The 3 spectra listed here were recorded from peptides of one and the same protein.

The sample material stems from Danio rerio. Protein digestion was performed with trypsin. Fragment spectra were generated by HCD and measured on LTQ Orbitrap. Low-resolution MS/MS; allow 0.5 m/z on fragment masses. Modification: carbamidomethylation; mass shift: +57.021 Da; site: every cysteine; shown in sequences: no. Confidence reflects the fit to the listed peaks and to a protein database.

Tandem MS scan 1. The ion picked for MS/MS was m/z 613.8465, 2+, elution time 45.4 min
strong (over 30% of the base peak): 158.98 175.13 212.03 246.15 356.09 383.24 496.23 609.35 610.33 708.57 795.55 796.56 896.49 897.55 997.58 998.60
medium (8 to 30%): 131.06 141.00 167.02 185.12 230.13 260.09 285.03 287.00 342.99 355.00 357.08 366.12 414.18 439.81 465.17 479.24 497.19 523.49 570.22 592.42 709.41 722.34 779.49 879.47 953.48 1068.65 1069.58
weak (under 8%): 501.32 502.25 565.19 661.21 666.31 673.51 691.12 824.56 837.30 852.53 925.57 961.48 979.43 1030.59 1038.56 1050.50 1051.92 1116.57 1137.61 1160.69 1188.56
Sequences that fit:
1. ASATTSVILHAR (prob. 99%)
Assignments:
175.13 → y1
246.15 → y2
383.24 → y3
496.23 → y4
609.35 → y5
708.57 → y6
355.00 → y6²⁺
795.55 → y7
896.49 → y8
997.58 → y9
1068.65 → y10
158.98 → b2
230.13 → b3
366.12 → y3-NH3
479.24 → y4-NH3
592.42 → y5-NH3
879.47 → y8-NH3
439.81 → y8-H2O²⁺
979.43 → y9-H2O
1050.50 → y10-H2O
1137.61 → y11-H2O
141.00 → b2-H2O
212.03 → b3-H2O
414.18 → b5-H2O
501.32 → b6-H2O
131.06 → a2
497.19 → y4 M+1
610.33 → y5 M+1
709.41 → y6 M+1
796.56 → y7 M+1
897.55 → y8 M+1
1069.58 → y10 M+1

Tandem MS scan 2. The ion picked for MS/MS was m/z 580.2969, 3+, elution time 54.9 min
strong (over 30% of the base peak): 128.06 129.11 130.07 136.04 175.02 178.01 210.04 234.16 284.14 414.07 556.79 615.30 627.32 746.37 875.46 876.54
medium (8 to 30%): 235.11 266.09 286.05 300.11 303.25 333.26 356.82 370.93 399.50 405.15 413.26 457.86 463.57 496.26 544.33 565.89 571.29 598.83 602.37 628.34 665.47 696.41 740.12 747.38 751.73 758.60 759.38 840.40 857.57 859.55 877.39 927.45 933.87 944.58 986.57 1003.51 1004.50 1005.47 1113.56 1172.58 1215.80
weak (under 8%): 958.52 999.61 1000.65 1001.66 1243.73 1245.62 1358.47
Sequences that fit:
1. ADFRHLSSESIYVSK (prob. 99%)
Assignments:
234.16 → y2
333.26 → y3
496.26 → y4
696.41 → y6
413.26 → y7²⁺
999.61 → y9
627.32 → b5
370.93 → b6²⁺
414.07 → b7²⁺
457.86 → b8²⁺
565.89 → b10²⁺
1243.73 → b11
136.04 → Y immonium
1000.65 → y9 M+1

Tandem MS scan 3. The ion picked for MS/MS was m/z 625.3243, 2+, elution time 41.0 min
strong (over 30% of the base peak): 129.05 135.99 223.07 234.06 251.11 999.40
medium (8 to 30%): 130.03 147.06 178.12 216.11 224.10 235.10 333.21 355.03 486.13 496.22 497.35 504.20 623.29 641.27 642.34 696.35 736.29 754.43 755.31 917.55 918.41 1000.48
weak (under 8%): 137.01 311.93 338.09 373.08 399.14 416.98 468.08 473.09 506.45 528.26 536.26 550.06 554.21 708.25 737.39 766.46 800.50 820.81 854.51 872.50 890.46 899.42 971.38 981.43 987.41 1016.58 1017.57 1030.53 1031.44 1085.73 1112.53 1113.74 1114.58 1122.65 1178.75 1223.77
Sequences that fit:
1. HLSSESIYVSK (prob. 99%)
Assignments:
147.06 → y1
234.06 → y2
333.21 → y3
496.22 → y4
696.35 → y6
999.40 → y9
1112.53 → y10
251.11 → b2
338.09 → b3
554.21 → b5
641.27 → b6
754.43 → b7
1016.58 → b9
129.05 → y1-H2O
216.11 → y2-H2O
981.43 → y9-H2O
536.26 → b5-H2O
623.29 → b6-H2O
736.29 → b7-H2O
899.42 → b8-H2O
223.07 → a2
135.99 → Y immonium
737.39 → b7-H2O M+1
755.31 → b7 M+1
1000.48 → y9 M+1

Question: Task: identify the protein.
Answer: Glia-derived nexin isoform X1 (serpine2, A0AC58HAD0).

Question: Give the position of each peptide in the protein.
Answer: ADFRHLSSESIYVSK (322-336), HLSSESIYVSK (326-336), ASATTSVILHAR (352-363).

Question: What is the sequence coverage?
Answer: Coverage: 27 of 403 residues, 7%.